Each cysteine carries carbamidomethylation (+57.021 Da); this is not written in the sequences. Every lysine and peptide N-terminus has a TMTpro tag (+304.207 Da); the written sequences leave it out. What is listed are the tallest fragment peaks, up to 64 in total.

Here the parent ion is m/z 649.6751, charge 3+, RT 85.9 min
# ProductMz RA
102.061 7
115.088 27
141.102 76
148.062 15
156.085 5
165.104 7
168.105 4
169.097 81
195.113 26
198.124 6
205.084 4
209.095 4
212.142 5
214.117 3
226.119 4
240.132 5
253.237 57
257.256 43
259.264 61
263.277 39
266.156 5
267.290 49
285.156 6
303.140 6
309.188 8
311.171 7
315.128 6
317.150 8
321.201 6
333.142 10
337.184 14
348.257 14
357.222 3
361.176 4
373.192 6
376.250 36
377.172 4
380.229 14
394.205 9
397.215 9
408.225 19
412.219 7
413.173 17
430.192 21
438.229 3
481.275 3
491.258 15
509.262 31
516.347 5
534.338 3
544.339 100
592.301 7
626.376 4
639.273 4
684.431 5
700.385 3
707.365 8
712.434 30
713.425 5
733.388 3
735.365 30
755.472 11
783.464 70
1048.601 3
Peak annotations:
m/z 148.062: y1
m/z 205.084: y2
m/z 333.142: y3
m/z 430.192: y4
m/z 376.250: b1
m/z 544.339: b3
m/z 712.434: b5
m/z 783.464: b6
m/z 1048.601: b9
m/z 315.128: y3-H2O
m/z 413.173: y4-NH3
m/z 639.273: y6-NH3
m/z 348.257: a1
m/z 516.347: a3
m/z 684.431: a5
m/z 755.472: a6
m/z 214.117: int(AAA)
m/z 240.132: int(APA)
m/z 311.171: int(APAA)
m/z 337.184: int(PAPA)
m/z 408.225: int(PAPAA)
m/z 412.219: int(PAAAT)
Likeliest peptide: APAPAAPPAAATPEPQGE
Probability correct: 0.99
Theoretical neutral mass: 1946.0070 Da
Precursor mass error: -1.8 ppm
Matched intensity: 37%
Cleavages seen: 9 of 17
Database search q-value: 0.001
Protein's organism: Cricetulus griseus
Residues whose order the peaks leave open: P2-A3, P4-A5, P7-A9, A10-E14

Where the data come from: Source species: Cricetulus griseus. Recorded for this sample: run type: fraction series; strain: CHO-K1 GS; material: cells; extract: tryptic peptides, high pH reversed-phase fraction; fraction: fraction 1. Peptides were generated by digestion with trypsin. Recorded on timsTOF Pro.